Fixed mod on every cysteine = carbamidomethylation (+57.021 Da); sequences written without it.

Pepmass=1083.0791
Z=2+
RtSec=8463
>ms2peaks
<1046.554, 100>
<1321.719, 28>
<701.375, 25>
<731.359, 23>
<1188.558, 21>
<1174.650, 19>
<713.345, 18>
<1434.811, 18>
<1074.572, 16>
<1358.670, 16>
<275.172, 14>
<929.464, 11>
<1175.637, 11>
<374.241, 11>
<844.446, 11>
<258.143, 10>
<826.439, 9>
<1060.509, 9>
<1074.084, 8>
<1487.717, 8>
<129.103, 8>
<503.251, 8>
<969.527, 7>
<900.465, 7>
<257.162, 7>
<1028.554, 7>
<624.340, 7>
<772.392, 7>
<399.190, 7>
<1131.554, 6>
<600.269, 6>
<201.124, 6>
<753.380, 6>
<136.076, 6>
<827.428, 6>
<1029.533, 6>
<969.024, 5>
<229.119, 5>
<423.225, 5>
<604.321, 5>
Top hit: EVSTSNLIFKPPVESYVQK
Posterior probability: 99%
Mods: none; Chemical formula: C99H157N23O31; Intensity explained: 73%; Bond coverage: 9 of 18; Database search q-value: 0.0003; Protein's organism: Gallus gallus; Measured neutral mass: 2164.144 Da; Order not shown by the fragments: E1-V2, S3-L7, P11-V13, S15-Y16, Q18-K19
Assignments: 129.103 [y1-H2O], 136.076 [Imm-Y], 201.124 [a2], 229.119 [b2], 257.162 [y2-H2O], 258.143 [y2-NH3], 275.172 [y2], 374.241 [y3], 399.190 [b4-H2O], 423.225 [internal PPVE], 600.269 [b6-H2O], 624.340 [y5], 713.345 [b7-H2O], 731.359 [b7], 753.380 [y6], 826.439 [b8-H2O], 844.446 [b8], 969.024 [y17 2+], 969.527 [y17 2+ iso1], 1028.554 [y9-H2O], 1029.533 [y9-NH3], 1046.554 [y9], 1074.084 [parent-H2O 2+], 1074.572 [parent-NH3 2+], 1174.650 [y10], 1321.719 [y11], 1434.811 [y12]

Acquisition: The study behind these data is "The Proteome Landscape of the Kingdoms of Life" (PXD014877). Recorded for this sample: organism: Gallus gallus; fraction: high-pH fraction 7. enzyme=trypsin. The instrument was Q Exactive, and the fragmentation method was HCD.